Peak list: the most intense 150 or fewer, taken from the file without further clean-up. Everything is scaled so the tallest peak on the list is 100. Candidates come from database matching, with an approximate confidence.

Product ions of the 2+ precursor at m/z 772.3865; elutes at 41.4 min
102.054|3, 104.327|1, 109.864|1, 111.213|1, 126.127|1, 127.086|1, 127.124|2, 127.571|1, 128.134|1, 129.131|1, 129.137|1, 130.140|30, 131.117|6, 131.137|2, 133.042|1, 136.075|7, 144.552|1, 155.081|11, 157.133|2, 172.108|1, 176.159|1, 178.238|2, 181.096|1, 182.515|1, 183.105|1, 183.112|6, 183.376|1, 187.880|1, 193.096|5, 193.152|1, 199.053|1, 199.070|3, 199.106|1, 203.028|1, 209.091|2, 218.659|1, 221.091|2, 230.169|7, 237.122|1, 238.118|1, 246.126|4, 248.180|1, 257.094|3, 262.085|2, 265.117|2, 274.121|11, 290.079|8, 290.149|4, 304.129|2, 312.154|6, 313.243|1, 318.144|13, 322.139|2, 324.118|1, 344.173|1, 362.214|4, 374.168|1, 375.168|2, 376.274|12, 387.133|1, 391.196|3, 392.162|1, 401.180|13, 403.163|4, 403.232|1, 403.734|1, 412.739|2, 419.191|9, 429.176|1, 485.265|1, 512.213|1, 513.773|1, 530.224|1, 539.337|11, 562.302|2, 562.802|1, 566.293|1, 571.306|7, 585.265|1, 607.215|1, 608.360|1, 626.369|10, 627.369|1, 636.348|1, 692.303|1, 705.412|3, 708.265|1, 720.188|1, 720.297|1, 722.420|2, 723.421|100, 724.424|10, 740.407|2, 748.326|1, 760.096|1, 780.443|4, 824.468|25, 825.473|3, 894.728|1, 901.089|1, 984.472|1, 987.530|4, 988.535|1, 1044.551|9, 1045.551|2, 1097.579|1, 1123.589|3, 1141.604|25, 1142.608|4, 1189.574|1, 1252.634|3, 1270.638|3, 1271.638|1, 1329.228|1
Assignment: IC(cam)EPGYTPSYK(tmt)
Estimated probability: 99%
Mods: carbamidomethylation on C2 and a TMT 6/10/11-plex tag on K11
Mass error: -0.4 ppm
Bond coverage: 9 of 10
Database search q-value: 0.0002
Organism: Felis catus
Observed mass: 1542.758 Da
Order taken from the database: I1-C2
Identified fragments: 723.421 [y4+], 130.140 [tag reporter], 1141.604 [y8+], 824.468 [y5+], 318.144 [internal PGY], 376.274 [y1+], 155.081 [internal PG], 274.121 [b2+], 539.337 [y2+], 724.424 [y4+ iso1], 626.369 [y3+], 1044.551 [y7+], 419.191 [internal PGYT], 290.079 [internal C(cam)E], 136.075 [Imm-Y], 230.169 [cleaved tag], 571.306 [y8++], 193.096 [internal GY-CO], 403.163 [b3+], 1142.608 [y8+ iso1], 987.530 [y6+], 246.126 [a2+], 705.412 [y4-H2O+], 825.473 [y5+ iso1], 1123.589 [y8-H2O+], 1252.634 [y9-H2O+], 102.054 [Imm-E], 1270.638 [y9+], 322.139 [internal GYT], 265.117 [internal YT], 127.124 [tag reporter], 375.168 [a3+], 304.129 [internal GYT-H2O], 131.137 [tag reporter], 262.085 [internal C(cam)E-CO], 221.091 [internal GY], 412.739 [y5++], 1045.551 [y7+ iso1], 562.302 [y8-H2O++], 129.131 [tag reporter], 403.734 [y5-H2O++], 133.042 [Imm-C(cam)], 485.265 [y6-H2O++], 126.127 [tag reporter], 127.086 [internal PG-CO], 988.535 [y6+ iso1], 692.303 [a6+], 237.122 [internal YT-CO], 562.802 [y8-H2O++ iso1], 1271.638 [y9+ iso1], 513.773 [y7-H2O++], 181.096 [internal TP-H2O], 627.369 [y3+ iso1], 608.360 [y3-H2O+], 129.137 [tag reporter], 387.133 [internal C(cam)EP], 720.297 [b6+], 199.106 [internal TP], 128.134 [tag reporter]

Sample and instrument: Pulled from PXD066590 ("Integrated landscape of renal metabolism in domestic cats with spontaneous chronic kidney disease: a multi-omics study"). Source species: Felis catus. Recorded for this sample: material: kidney cortex. The sample was digested using trypsin. Acquired on Orbitrap Fusion Lumos.